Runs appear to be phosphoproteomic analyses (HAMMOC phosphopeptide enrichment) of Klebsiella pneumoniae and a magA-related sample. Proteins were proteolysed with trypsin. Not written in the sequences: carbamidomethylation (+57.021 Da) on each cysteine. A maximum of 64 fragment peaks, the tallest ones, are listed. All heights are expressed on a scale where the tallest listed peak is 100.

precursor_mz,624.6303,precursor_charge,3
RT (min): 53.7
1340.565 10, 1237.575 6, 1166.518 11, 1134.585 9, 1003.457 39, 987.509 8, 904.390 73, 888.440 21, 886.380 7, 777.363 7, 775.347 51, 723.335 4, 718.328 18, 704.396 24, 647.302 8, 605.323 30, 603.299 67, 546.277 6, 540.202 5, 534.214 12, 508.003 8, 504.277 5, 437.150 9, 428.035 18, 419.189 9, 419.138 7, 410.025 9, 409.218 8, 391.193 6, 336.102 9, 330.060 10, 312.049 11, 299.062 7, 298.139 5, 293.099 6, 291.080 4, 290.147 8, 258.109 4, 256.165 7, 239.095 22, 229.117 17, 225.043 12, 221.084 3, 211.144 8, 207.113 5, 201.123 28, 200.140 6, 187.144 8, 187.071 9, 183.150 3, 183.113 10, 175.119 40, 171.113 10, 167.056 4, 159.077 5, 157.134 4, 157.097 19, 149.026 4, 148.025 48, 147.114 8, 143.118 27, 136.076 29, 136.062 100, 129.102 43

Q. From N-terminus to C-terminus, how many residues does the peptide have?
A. 17 residues.

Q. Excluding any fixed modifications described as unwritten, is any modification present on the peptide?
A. Modifications to report: none.

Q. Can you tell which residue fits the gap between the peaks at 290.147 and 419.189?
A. A residue mass of 129.043, that of glutamate (E), matches the observed gap of 129.042.

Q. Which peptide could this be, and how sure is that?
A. GLADEDHFVGLAIDEDR
Match probability: 0.98

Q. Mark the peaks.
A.
m/z 175.119: y_1
m/z 290.147: y_2
m/z 419.189: y_3
m/z 534.214: y_4
m/z 647.302: y_5
m/z 718.328: y_6
m/z 888.440: y_8
m/z 987.509: y_9
m/z 1134.585: y_10
m/z 171.113: b_2
m/z 143.118: a_2

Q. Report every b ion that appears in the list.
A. b2.

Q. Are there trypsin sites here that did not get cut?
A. Missed sites: 0.